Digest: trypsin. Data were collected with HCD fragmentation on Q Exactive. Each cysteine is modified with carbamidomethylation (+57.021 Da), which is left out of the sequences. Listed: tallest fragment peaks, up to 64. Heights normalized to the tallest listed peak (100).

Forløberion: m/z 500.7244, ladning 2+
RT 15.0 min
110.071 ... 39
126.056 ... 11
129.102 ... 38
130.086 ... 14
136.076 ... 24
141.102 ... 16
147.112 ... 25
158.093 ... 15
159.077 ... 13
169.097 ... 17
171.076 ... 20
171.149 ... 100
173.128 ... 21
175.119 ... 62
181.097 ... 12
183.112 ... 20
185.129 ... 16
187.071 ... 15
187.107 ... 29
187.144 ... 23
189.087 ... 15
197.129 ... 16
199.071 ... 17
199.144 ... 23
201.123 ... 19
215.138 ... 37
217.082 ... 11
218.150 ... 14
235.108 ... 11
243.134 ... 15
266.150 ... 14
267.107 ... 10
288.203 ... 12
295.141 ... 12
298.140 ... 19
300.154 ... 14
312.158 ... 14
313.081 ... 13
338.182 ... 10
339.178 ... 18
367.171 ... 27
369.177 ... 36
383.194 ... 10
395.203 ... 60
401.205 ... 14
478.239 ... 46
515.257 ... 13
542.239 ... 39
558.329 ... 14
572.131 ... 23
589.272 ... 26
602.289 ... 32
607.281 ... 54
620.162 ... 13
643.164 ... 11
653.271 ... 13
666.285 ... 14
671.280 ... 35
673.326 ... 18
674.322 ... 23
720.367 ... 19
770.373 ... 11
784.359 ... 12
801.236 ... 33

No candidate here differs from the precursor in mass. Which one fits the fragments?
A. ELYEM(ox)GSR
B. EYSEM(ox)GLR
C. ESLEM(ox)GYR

Candidate C. b and y ions that find a matching peak: 2 for A, 2 for B and 7 for C.

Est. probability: 0.99
Explained peaks:
immonium Y	136.076
y1-NH3	158.093
y1	175.119
a2	189.087
b2-H2O	199.071
b2	217.082
b3-H2O	312.158
y2	338.182
y3	395.203
y4-CH4SO	478.239
y4	542.239
y5-CH4SO	607.281
y5-H2O	653.271
y5	671.280
y6-CH4SO	720.367
y6	784.359